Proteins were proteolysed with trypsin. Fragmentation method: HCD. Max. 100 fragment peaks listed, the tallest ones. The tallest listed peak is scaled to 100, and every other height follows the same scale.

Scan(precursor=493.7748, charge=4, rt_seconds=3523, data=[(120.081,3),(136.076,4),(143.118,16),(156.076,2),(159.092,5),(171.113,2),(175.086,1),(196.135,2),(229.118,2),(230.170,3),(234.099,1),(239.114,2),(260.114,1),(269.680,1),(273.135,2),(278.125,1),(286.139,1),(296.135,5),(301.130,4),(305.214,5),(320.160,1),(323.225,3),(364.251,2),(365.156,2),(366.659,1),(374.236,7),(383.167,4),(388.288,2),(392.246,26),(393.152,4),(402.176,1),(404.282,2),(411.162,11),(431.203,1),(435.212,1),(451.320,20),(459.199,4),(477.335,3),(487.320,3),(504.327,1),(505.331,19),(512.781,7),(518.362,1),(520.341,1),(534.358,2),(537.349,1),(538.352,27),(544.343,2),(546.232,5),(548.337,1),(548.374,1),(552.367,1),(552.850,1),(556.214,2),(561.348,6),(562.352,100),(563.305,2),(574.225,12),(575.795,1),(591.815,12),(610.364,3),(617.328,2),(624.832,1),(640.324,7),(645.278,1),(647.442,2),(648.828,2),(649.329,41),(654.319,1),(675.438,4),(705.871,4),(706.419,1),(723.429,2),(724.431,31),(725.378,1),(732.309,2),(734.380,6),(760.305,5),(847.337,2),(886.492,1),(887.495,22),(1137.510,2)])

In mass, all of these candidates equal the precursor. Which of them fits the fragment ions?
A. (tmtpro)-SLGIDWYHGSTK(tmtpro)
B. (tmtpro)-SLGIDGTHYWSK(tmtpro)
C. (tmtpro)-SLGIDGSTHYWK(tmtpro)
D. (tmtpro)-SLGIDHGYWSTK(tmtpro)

Answer: B
b and y ions that find a matching peak: 10 for A, 16 for B, 10 for C and 10 for D.

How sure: almost certain
Assignments: 136.076 = immonium Y, 143.118 = LG-CO internal, 159.092 = immonium W, 171.113 = LG internal, 229.118 = ID internal, 239.114 = TH internal, 269.680 = y2++, 273.135 = HY-CO internal, 278.125 = GTH-H2O internal, 286.139 = GID internal, 296.135 = GTH internal, 301.130 = HY internal, 305.214 = cleaved tag, 364.251 = a1, 392.246 = b1, 402.176 = THY internal, 411.162 = DGTH internal, 451.320 = y1, 459.199 = GTHY internal, 477.335 = a2, 487.320 = b2-H2O, 505.331 = b2, 512.781 = y5++, 520.341 = y2-H2O, 534.358 = a3, 538.352 = y2, 544.343 = b3-H2O, 562.352 = b3, 563.305 = y6++, 591.815 = y7++, 624.832 = b9++, 640.324 = y8-H2O++, 647.442 = a4, 649.329 = y8++, 675.438 = b4, 705.871 = y9++, 706.419 = y3-H2O, 724.431 = y3, 725.378 = y10-H2O++, 734.380 = y10++, 887.495 = y4